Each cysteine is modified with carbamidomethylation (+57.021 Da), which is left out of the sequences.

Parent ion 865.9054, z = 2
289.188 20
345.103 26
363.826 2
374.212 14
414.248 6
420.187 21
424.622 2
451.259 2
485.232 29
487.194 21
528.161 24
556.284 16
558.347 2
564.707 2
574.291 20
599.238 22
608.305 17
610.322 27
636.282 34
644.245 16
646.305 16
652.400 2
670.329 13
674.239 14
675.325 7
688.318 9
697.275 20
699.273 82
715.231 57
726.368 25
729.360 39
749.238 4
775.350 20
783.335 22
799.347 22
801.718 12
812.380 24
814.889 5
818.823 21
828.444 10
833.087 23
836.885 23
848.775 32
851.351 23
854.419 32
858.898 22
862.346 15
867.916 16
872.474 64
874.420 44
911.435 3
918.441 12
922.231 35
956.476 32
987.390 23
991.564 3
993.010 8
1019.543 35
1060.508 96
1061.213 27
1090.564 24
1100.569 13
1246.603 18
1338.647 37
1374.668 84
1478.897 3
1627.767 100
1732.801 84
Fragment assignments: 646.31 y6; 775.35 y7 +E; 874.42 y8 +V; 1060.51 y9 +W; 1246.60 y11 +SV; 1374.67 y12 +Q; 485.23 b5; 956.48 b9
Proposed peptide: GADIQSVWVENAQGEK [fairly confident, 90%]
Backbone bonds with an ion: 6 of 15
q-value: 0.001
Source protein: Carboxypeptidase (PDIGIT_LOCUS9668, A0A9W4UIF6)
Residues: 98-113
Taxon: Periconia digitata
Measured neutral mass: 1729.796 Da

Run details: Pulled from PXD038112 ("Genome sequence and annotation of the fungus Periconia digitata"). The biological source of the sample is Periconia digitata. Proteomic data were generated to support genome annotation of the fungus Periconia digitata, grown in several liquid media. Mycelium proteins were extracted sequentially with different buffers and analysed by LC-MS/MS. The sample: strain: Y3 (CNCM I-4278); material: mycelium. Proteins were proteolysed with trypsin. The mass spectrometer used for acquisition was timsTOF Pro.